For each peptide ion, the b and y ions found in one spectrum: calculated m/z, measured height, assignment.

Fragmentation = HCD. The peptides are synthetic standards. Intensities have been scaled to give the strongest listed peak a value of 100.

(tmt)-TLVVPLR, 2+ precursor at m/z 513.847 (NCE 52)
175.119	75	y1
288.203	3	y2
331.218	55	b1
385.256	23	y3
444.302	100	b2
484.324	7	y4
543.370	72	b3
583.393	4	y5
642.439	13	b4
696.477	3	y6

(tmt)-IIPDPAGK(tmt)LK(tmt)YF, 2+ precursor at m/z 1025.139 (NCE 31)
343.254	60	b1
456.338	100	b2
607.389	2	y6²⁺
625.897	1	b8²⁺
668.418	88	b4
682.439	3	b9²⁺
686.407	5	y3
691.434	87	y8²⁺
748.948	1	y9²⁺
797.474	35	y10²⁺
799.492	4	y4
836.508	2	b6
854.016	16	y11²⁺
861.068	19	b10²⁺
893.529	1	b7
942.600	14	b11²⁺
1156.749	2	y5
1213.771	4	y6
1250.787	2	b8
1284.808	1	y7
1363.871	2	b9
1381.861	62	y8
1496.888	2	y9
1593.940	32	y10
1707.025	4	y11

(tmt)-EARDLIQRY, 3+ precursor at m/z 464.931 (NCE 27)
351.193	50	b4²⁺
359.213	50	b1
464.277	50	b6²⁺
466.241	50	y3
517.791	100	y8²⁺
528.306	50	b7²⁺
579.325	25	y4
692.409	25	y5

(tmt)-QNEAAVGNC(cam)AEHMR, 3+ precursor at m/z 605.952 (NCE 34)
175.119	21	y1
443.218	17	y3
472.272	10	b2
487.700	10	y8²⁺
537.234	7	y9²⁺
572.261	7	y4
601.314	47	b3
643.298	21	y5
672.351	48	b4
743.389	100	b5
803.329	10	y6
842.457	8	b6
899.478	6	b7
917.372	8	y7
974.393	65	y8
1073.462	16	y9

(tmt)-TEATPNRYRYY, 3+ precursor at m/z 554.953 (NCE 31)
182.081	19	y1
331.218	7	b1
345.145	12	y2
410.709	4	y5²⁺
460.260	66	b2
500.275	48	b7²⁺
516.257	14	y7²⁺
531.298	100	b3
566.780	5	y8²⁺
581.806	8	b8²⁺
602.299	70	y9²⁺
632.345	85	b4
659.857	7	b9²⁺
664.309	31	y4
666.820	11	y10²⁺
843.441	3	b6
1031.506	2	y7